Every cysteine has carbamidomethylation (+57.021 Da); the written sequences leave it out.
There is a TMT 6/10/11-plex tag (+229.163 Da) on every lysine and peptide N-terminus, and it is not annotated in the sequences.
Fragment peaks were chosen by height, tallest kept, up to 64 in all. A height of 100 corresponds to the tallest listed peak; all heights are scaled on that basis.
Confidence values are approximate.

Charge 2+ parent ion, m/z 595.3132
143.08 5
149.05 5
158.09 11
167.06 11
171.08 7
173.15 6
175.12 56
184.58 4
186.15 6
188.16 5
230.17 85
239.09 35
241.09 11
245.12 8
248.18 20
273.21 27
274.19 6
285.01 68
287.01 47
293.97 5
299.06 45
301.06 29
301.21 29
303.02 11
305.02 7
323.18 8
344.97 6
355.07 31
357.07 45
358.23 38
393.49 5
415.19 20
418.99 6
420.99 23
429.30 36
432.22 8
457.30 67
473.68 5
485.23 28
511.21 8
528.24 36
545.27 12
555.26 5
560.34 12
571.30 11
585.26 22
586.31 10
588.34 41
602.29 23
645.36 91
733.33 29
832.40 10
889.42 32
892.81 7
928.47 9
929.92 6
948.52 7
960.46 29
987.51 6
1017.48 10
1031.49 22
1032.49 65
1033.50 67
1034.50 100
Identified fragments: 175.12 (y1 +R) | 432.22 (y4 +P[+15.9949]GS) | 545.27 (y5 +P[+15.9949]) | 602.29 (y6 +G) | 733.33 (y7 +M) | 832.40 (y8 +V) | 889.42 (y9 +G) | 301.21 (b1 +A) | 358.23 (b2 +G) | 457.30 (b3 +V) | 588.34 (b4 +M) | 645.36 (b5 +G) | 928.47 (b8 +P[+15.9949]P[+15.9949]G) | 158.09 (y1-17) | 245.12 (y2-17) | 415.19 (y4-17) | 528.24 (y5-17) | 585.26 (y6-17) | 273.21 (a1) | 429.30 (a3) | 560.34 (a4) | 586.31 (p-18^2) | 230.17 (cleaved tag)
Call: AGVMGP[+15.9949]P[+15.9949]GSR
How sure: 75%

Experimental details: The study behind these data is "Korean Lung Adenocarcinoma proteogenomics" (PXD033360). The sample material stems from Homo sapiens. Recorded for this sample: material: lung tissue; clinical group: never-smoker lung adenocarcinoma without EGFR or ALK alteration; extract: tryptic peptides, high-pH reversed-phase fraction, global proteome; fraction: 18. Enzymatic digestion was performed using trypsin. The fragmentation method was HCD, and the measurements were made on Q Exactive.